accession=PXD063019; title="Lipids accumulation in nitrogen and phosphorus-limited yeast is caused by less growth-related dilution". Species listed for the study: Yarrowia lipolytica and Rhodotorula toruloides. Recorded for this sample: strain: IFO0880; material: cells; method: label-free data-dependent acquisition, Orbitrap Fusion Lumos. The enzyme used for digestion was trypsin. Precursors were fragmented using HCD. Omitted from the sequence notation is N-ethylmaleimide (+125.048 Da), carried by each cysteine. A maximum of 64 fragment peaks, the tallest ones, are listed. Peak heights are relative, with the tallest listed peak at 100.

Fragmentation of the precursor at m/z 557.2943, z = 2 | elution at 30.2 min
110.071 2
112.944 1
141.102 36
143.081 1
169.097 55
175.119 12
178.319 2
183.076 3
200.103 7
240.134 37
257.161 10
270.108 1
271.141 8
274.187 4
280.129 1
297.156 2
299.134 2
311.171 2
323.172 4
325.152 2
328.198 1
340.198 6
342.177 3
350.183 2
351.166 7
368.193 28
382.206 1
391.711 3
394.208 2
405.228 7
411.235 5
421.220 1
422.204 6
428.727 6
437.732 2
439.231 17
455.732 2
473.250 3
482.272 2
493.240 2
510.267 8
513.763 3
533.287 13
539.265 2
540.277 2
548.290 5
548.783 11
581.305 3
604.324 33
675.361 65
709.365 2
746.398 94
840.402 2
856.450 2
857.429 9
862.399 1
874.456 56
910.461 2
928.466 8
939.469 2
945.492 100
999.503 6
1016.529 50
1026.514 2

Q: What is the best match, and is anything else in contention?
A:
* PAAQAAAQMVR (prob. 0.99)

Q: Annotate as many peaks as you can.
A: 141.102 = a2; 143.081 = int. AA; 169.097 = b2; 175.119 = y1; 200.103 = int. AQ; 240.134 = b3; 257.161 = y2-NH3; 271.141 = int. AAQ; 274.187 = y2; 340.198 = a4; 342.177 = int. AAQA; 350.183 = b4-H2O; 351.166 = b4-NH3; 368.193 = b4; 405.228 = y3; 411.235 = a5; 421.220 = b5-H2O; 422.204 = b5-NH3; 437.732 = y8^2; 439.231 = b5; 473.250 = y9^2; 482.272 = a6; 493.240 = b6-NH3; 510.267 = b6; 533.287 = y4; 548.290 = prec-H2O^2; 548.783 = prec-NH3^2; 581.305 = b7; 604.324 = y5; 675.361 = y6; 709.365 = b8; 746.398 = y7; 840.402 = b9; 857.429 = y8-NH3; 874.456 = y8; 928.466 = y9-NH3; 939.469 = b10; 945.492 = y9; 999.503 = y10-NH3; 1016.529 = y10

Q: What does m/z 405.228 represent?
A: m/z 405.228: y3, the last 3 residues (MVR), charge 1+.

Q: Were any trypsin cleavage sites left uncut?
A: No missed sites.